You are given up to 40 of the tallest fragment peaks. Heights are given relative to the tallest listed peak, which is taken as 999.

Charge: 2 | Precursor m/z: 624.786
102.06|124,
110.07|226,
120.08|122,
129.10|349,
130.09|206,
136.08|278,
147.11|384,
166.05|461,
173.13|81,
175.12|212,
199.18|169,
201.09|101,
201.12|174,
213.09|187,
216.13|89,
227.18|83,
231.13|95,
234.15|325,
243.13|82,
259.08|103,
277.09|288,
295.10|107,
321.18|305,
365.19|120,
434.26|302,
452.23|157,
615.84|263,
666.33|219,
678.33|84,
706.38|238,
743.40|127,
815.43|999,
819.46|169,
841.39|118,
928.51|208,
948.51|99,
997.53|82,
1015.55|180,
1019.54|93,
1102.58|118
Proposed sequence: NLHSPEYLEM[Oxidation], 99%
Elemental formula: C54H81N13O19S | Intensity explained: 24% | Protein match: Ubiquitin-protein ligase E3A (UBE3A, Q05086) | Protein's organism: Homo sapiens | Neutral mass: 1247.557 Da | Specificity: one end was not made by the enzyme | Residues the ladder does not order: N1-H3, P5-E6
Marked peaks: imm E = 102.06; imm H = 110.07; imm Y = 136.08; y1 = 166.05; y2-H2O = 277.09; y2 = 295.10; b3 = 365.19; b4 = 452.23; b6 = 678.33; b7 = 841.39

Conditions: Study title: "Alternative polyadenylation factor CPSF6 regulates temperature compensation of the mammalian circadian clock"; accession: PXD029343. This sample is of Homo sapiens origin. Experimental condition: strain: U-2 OS; material: cells. Cleaved with trypsin. Fragmentation by HCD; spectra measured on Q Exactive HF.